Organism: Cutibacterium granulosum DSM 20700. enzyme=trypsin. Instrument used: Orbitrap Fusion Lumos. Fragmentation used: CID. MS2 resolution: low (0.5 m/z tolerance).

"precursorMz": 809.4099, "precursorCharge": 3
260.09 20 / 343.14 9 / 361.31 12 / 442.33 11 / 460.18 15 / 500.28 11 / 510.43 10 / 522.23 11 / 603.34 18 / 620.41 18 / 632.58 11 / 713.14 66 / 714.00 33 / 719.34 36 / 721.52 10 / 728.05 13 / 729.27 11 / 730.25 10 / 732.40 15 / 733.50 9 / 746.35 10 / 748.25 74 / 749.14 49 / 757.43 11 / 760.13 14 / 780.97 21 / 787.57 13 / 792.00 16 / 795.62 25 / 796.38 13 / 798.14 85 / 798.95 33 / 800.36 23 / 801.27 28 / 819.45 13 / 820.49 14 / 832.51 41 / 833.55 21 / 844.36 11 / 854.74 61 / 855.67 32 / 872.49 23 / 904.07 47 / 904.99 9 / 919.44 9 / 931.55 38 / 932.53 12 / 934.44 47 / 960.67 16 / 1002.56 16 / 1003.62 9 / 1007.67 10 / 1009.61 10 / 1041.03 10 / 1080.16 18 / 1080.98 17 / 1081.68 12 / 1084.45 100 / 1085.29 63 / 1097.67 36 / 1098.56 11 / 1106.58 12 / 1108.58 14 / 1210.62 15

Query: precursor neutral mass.
2425.208 Da, the result of (m/z minus 1.00728) times 3.

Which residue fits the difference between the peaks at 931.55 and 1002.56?
Spacing 71.01 -> alanine (A), residue mass 71.04.

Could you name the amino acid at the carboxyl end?
Residue: arginine (R).

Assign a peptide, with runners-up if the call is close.
MQSC[Carbamidomethyl]LVLVAPSANHVYANQAPR (0.99)

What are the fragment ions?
{"260.09": "b2", "343.14": "y3", "603.34": "b5-NH3 or y17+++", "620.41": "b5 or b12-H2O++", "713.14": "y13++", "719.34": "b6", "748.25": "y14++", "795.62": "b15-H2O++", "798.14": "y15++", "819.45": "y7", "832.51": "b7", "833.55": "b7 isotope", "854.74": "y16++", "904.07": "y17++", "931.55": "b8", "932.53": "b8 isotope", "960.67": "y18++", "1002.56": "b9", "1003.62": "b9 isotope", "1041.03": "y19++", "1081.68": "b10-H2O", "1084.45": "y20++"}

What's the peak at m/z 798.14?
At m/z 798.14 the ion is y15++, which denotes the last 15 residues (VAPSANHVYANQAPR), charge 2+.

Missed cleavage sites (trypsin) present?
None present.

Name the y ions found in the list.
y3, y7, y13, y14, y15, y16, y17, y18, y19 and y20.